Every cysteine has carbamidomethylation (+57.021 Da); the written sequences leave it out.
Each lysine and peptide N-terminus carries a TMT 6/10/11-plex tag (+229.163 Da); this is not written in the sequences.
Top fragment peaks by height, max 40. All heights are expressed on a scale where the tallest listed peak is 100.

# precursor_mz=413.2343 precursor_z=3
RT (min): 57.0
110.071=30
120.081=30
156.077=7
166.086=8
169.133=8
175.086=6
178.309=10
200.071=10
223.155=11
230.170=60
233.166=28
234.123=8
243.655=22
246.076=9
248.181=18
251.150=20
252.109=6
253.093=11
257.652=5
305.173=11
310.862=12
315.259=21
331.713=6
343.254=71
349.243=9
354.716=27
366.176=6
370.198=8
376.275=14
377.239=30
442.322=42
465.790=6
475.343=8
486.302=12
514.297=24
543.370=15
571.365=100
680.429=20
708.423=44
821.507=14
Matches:
1. LVEHLHNF, 0.99
Molecular formula: C55[13C]4H89N14[15N]O14; Bond coverage: 6 of 7; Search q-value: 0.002; Organism: Mus musculus; Order taken from the database: H6-N7
Assignments:
Imm-H	110.071
Imm-F	120.081
y1+	166.086
internal-HL-CO	223.155
intact tag	230.170
internal-HL	251.150
internal-HN	252.109
a1+	315.259
b1+	343.254
b4++	354.716
internal-VEH	366.176
b2+	442.322
a3+	543.370
b3+	571.365
a4+	680.429
b4+	708.423
b5+	821.507

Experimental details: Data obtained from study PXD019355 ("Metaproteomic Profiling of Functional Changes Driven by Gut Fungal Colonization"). Taxonomy: Mus musculus. Sample details: material: jejunal tissue. The peptides result from digestion with trypsin. Mass spectrometer: Orbitrap Fusion Lumos. Fragmentation method: HCD.